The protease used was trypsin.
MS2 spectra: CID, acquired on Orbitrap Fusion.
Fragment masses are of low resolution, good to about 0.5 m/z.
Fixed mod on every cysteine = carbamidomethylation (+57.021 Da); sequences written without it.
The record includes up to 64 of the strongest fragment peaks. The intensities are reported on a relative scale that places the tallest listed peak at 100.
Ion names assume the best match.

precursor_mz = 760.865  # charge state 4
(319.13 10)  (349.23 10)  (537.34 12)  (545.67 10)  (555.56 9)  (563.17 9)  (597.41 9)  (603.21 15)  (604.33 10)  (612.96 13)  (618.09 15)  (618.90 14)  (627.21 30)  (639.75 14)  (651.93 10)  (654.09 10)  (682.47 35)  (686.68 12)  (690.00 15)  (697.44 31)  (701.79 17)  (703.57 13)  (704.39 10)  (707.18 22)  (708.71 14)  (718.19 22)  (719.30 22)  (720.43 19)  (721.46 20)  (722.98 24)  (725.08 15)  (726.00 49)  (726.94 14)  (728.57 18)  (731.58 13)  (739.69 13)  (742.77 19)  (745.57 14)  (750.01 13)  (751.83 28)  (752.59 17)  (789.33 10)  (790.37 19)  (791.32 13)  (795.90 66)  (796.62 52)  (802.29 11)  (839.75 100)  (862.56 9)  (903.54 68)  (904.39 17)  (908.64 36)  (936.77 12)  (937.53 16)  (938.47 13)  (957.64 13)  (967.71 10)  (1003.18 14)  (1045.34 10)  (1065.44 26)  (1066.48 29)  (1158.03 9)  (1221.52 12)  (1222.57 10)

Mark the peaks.
349.23 (y3 +SSR); 627.21 (y5 +YD); 795.90 (y14^2+); 839.75 (y15^2+ +S); 903.54 (y16^2+ +Q); 967.71 (y17^2+ +Q); 1003.18 (y18^2+ +A); 319.13 (b3 +NGF); 537.34 (b5 +M(+15.99)A); 682.47 (b12^2+); 726.00 (b13^2+ +S); 1158.03 (b21^2+)

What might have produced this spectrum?
NGFM(+15.99)AAHYQAQQSGQRPPSIEVYDSSR (99%)

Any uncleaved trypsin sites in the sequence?
None were missed.

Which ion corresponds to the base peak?
The ion observed at m/z 839.75 is y15^2+. It represents the last 15 residues (SGQRPPSIEVYDSSR), charge 2+.